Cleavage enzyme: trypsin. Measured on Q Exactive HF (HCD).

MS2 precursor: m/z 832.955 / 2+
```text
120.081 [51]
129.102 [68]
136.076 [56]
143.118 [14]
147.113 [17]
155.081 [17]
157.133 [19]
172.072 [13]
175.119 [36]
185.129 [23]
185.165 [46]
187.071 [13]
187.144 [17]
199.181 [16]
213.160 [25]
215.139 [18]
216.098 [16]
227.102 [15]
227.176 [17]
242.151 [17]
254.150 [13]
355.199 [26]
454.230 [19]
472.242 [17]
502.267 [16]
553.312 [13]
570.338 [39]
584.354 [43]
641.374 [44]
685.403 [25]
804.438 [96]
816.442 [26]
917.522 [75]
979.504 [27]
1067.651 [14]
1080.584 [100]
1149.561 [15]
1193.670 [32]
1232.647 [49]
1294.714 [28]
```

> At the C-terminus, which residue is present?
R (arginine).

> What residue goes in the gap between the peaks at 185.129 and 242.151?
The spacing comes out at 57.022. That corresponds to glycine (G), residue mass 57.021.

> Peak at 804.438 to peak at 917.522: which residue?
The difference is 113.084, which corresponds to leucine or isoleucine (L/I), residue mass 113.084.

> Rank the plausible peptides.
#1 IAGETLYIYAPLANR	very high

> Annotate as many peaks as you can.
{"y9": 1080.584, "y7": 804.438, "y8": 917.522, "Imm-Y": 136.076, "y6": 641.374, "y5": 570.338, "y1": 175.119, "y10": 1193.670, "y11": 1294.714, "b2": 185.129, "a2": 157.133, "b5-H2O": 454.230, "internal TL": 215.139, "internal TL-CO": 187.144, "b5": 472.242, "b3": 242.151, "internal GE": 187.071, "y5-NH3": 553.312}

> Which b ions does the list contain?
b2, b3 and b5.